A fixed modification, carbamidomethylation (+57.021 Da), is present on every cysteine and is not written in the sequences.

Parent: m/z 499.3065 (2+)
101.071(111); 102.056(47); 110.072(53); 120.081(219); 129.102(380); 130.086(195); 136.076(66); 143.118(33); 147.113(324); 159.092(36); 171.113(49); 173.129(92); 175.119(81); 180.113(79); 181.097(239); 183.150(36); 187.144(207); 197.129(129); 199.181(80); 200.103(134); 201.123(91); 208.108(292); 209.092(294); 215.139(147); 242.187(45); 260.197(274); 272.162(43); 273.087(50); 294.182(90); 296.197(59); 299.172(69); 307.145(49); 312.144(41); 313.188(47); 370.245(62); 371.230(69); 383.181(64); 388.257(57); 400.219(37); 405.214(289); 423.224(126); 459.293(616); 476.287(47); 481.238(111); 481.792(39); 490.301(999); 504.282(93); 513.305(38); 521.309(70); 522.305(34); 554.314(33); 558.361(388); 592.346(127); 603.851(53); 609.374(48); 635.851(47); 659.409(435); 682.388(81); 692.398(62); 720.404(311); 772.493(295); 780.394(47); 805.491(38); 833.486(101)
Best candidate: QPLTVAQLK
Est. probability: 0.99
Modified residues: none
Theoretical neutral mass: 996.5968 Da
Mass error: +1.7 ppm
Bonds covered: 7 of 8
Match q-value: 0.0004
Source protein: Arsenate reductase (arsC, A0AAW9CV31)
Location: 38-46
Protein's organism: Burkholderia thailandensis
Measured neutral mass: 996.598 Da
Annotation:
101.07: a1
129.10: y1-18
130.09: y1-17
143.12: internal VA-28
147.11: y1
171.11: internal VA
173.13: internal TV-28
187.14: internal LT-28
197.13: internal LT-18
200.10: internal AQ
201.12: internal TV
208.11: b2-18
209.09: b2-17
215.14: internal LT
242.19: y2-18
260.20: y2
272.16: internal TVA
299.17: internal VAQ
313.19: internal AQL
370.25: y3-18
371.23: y3-17
388.26: y3
400.22: internal TVAQ
423.22: b4-17
459.29: y4
490.30: precursor-18^2
521.31: b5-18
558.36: y5
592.35: b6-18
659.41: y6
720.40: b7-18
772.49: y7
833.49: b8-18

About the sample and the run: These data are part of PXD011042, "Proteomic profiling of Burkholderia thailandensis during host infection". Species in the dataset: Homo sapiens and Burkholderia thailandensis. The digesting enzyme was trypsin. The spectra were recorded on Q Exactive.